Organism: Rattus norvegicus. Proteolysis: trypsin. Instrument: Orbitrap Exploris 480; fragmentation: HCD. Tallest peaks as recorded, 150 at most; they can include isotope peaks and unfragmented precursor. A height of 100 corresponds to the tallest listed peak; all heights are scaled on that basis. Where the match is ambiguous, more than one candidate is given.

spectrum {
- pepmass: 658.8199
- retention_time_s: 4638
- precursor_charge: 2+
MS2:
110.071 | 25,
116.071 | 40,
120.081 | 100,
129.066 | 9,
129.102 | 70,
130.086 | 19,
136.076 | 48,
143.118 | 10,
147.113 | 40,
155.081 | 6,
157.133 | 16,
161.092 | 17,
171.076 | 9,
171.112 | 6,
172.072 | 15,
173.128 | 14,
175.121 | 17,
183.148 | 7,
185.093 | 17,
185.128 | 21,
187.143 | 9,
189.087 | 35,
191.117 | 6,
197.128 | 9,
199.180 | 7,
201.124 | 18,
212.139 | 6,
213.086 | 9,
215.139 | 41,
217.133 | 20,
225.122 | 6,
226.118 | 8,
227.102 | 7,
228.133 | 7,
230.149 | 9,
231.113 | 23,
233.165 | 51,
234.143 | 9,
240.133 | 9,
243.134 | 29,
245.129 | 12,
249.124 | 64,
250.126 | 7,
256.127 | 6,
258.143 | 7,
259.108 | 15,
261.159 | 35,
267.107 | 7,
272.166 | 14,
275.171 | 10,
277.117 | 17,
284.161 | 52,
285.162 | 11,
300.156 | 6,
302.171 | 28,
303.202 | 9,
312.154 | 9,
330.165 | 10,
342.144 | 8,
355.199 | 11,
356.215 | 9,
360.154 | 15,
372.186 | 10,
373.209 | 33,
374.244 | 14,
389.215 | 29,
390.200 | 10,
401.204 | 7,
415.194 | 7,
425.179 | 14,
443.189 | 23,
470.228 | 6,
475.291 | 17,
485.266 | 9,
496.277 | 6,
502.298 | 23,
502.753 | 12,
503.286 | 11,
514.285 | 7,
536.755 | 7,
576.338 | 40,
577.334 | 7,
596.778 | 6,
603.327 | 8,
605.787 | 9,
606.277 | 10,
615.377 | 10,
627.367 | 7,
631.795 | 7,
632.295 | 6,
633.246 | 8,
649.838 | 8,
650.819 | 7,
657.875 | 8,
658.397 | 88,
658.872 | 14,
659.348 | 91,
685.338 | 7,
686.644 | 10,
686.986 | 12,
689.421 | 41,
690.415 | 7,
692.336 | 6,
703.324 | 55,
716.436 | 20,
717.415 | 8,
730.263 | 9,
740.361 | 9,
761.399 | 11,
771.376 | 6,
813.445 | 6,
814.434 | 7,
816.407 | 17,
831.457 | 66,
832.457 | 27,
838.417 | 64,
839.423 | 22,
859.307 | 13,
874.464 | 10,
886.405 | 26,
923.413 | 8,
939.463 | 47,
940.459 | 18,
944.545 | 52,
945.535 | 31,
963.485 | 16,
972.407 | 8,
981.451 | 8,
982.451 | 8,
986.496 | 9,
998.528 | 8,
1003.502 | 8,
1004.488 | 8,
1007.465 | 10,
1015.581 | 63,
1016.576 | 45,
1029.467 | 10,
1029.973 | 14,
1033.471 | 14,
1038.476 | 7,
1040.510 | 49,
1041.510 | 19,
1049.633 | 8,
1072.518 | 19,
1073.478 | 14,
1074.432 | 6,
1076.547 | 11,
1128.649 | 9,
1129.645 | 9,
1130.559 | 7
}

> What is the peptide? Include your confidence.
EFTTC[+45.9877]LTTAGVK
Confidence: near certain

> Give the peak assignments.
120.081,imm. F
129.102,y1-H2O
130.086,y1-NH3
147.113,y1
228.133,int. AGV
249.124,a2
250.126,a2 iso1
259.108,b2-H2O
277.117,b2
303.202,y3
360.154,b3-H2O
374.244,y4
470.228,y9(2+)
475.291,y5
576.338,y6
689.421,y7
838.417,y8
839.423,y8 iso1
939.463,y9
940.459,y9 iso1
1040.510,y10
1041.510,y10 iso1
Likely also present: TSIAIDTIINQK/2 at m/z 658.88, with b2 189.087, y2 275.171, b3 302.171, b4 373.209, y3 389.215, y4 502.298, y7 831.457, y8 944.545, y9 1015.581